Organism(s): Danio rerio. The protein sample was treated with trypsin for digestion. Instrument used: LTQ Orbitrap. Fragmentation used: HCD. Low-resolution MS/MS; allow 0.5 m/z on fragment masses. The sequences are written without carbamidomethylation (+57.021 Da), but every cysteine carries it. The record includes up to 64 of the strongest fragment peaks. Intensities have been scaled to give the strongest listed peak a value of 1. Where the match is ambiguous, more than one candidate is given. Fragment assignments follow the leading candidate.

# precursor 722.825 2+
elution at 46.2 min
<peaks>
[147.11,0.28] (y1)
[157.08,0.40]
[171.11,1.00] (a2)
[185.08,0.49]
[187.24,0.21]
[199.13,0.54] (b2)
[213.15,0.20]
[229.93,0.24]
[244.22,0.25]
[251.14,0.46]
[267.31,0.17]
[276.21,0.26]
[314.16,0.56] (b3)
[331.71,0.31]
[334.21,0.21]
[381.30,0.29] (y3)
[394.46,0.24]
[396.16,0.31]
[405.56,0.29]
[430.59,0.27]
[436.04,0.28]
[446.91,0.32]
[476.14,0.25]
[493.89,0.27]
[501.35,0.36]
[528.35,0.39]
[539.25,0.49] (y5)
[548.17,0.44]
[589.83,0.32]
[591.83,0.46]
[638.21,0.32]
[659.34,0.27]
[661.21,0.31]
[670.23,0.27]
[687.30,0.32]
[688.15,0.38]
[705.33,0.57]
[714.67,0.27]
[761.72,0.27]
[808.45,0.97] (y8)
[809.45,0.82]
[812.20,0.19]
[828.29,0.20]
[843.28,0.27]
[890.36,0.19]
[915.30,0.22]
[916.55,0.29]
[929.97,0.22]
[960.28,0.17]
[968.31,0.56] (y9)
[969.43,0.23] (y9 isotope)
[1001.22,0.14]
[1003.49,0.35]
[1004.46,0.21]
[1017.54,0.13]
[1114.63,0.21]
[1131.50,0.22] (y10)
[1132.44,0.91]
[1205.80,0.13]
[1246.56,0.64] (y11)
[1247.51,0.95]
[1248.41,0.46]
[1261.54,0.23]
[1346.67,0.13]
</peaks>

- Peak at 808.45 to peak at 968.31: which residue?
  The gap comes to 159.86. The residue that fits is cysteine (C) with carbamidomethylation, residue mass 160.03.

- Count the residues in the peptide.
  The peptide has 13 residues.

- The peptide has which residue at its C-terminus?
  K, lysine.

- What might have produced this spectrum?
  1) VVDYCGPDASAYK 99%

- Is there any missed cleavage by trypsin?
  Missed sites: 0.